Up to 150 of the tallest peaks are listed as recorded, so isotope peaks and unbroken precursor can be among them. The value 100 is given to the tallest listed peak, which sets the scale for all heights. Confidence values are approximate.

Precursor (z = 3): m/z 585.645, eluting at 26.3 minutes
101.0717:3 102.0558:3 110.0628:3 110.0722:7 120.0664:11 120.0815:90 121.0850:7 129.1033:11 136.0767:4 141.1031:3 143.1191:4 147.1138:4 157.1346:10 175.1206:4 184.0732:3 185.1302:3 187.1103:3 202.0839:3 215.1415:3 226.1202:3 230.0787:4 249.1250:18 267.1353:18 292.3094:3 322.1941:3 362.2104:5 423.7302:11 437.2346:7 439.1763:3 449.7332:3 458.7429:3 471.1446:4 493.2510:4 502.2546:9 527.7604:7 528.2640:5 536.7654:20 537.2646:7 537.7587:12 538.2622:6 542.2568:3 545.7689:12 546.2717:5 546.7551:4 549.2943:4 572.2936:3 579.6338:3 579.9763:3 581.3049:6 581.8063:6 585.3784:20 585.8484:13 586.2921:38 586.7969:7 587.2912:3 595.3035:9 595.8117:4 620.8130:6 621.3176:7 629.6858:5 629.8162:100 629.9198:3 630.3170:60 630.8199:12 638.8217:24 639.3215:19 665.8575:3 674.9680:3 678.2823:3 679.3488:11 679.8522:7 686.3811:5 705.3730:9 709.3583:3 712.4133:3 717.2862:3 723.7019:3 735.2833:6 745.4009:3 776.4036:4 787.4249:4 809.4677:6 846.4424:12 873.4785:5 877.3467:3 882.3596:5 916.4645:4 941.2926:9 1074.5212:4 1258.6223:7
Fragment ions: y_1+ (120.0664) | y_2+ (267.1353) | b_2+ (185.1302) | b_3+ (322.1941) | b_6+ (686.3811) | b_7+ (787.4249) | b_8+ (916.4645) | b_8++ (458.7429) | b_9++ (502.2546) | b_10++ (545.7689) | b_11++ (595.3035) | b_12++ (638.8217) | y_1-H2O+ (102.0558) | y_2-H2O+ (249.1250) | y_3-H2O+ (362.2104) | b_8-H2O++ (449.7332) | b_9-H2O++ (493.2510) | b_10-H2O++ (536.7654) | b_12-H2O+ (1258.6223) | b_12-H2O++ (629.8162) | b_13-H2O++ (679.3488) | a_2+ (157.1346) | precursor-H2O+++ (579.6338) | precursor-NH3+++ (579.9763) | int SV (187.1103) | immonium H (110.0722) | immonium F (120.0815) | immonium F isotope (121.0850) | b_10-H2O++ isotope (537.2646) | b_10++ isotope (546.2717) | b_12-H2O++ isotope (630.3170) | b_12-H2O++ 2nd isotope (630.8199) | b_12++ isotope (639.3215) | b_13-H2O++ isotope (679.8522)
Peptide candidates:
1) AIHNIHTESSVSVLFT, probability 99%
Elemental formula: C78H123N21O25 | Calculated mass: 1753.8999 Da | Share of listed intensity explained: 61% | Bonds covered: 11 of 15 | Protein: Ribose-phosphate pyrophosphokinase (prs, A0A4V0YQP3) | Position in protein: 299-314 | Order not shown by the fragments: A1-I2, N4-H6, V13-L14

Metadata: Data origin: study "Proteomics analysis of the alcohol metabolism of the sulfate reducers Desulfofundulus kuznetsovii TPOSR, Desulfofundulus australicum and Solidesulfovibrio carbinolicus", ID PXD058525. Conditions of this sample: material: cells; genotype: wild type; treatment: electron donor: ethanol; dose: 20 mM; medium: sulfate basal medium with cobalt and vitamin B12; time: mid-exponential phase. The proteins were cleaved with trypsin. Recorded with HCD fragmentation (instrument: Orbitrap Exploris 480).